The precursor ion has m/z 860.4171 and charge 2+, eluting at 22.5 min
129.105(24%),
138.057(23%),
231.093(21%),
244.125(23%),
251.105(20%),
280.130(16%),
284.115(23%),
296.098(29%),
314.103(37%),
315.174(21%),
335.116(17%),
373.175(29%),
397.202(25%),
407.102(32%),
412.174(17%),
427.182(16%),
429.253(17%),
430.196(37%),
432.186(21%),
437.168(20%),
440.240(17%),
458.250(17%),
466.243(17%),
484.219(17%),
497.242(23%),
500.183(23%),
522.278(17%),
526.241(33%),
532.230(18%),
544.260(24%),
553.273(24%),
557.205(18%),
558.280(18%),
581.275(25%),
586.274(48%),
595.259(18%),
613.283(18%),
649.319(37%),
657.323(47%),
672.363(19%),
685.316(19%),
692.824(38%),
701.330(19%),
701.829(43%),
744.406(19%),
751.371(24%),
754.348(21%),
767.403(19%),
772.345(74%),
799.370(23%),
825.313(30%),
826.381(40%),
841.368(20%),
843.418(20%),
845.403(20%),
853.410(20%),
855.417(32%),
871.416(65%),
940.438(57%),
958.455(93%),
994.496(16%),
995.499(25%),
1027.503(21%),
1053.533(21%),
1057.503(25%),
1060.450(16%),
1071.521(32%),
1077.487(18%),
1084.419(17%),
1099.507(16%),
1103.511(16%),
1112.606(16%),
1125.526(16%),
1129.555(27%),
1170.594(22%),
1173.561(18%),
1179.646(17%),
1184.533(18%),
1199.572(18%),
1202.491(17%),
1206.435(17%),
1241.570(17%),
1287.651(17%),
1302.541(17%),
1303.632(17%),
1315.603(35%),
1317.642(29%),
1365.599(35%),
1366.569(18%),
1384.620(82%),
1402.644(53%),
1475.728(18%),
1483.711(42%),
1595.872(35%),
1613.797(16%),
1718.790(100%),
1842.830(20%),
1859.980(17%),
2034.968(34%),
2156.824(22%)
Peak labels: 958.455 b10+, 1384.620 b14-H2O+, 772.345 b8+, 871.416 b9+, 940.438 b10-H2O+, 1402.644 b14+, 586.274 b6+, 657.323 b7+, 701.829 b14++, 1483.711 b15-H2O+, 692.824 b14-H2O++, 430.196 b4+, 1315.603 b13+, 1071.521 b11+, 373.175 internal-ADVS, 799.370 b16-NH3++, 1053.533 b11-H2O+, 754.348 b8-H2O+, 853.410 b9-H2O+, 843.418 a9+
Shortlist:
* ADKDGVADVSIEDSVIS - 0.99
Elemental formula: C71H118N18O31
Theoretical neutral mass: 1718.8210 Da
Error: -0.8 ppm
Explained intensity: 33%
Cleavages seen: 9 of 16

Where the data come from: organism=Homo sapiens. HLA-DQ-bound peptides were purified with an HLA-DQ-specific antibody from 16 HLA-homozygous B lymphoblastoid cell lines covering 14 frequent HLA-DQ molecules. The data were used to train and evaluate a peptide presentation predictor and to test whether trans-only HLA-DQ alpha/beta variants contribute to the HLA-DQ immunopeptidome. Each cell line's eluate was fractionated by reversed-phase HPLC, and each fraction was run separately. Conditions of this sample: run type: fraction series; strain: IHW09052; material: HLA-homozygous B lymphoblastoid cells; medium: RPMI with 15% fetal bovine serum and sodium pyruvate; extract: HLA-DQ-bound peptides (SPVL3 antibody affinity eluate); fraction: RP-HPLC fraction 21. Data were acquired on peptides that had not been treated with a protease. The instrument in this experiment was TripleTOF 5600.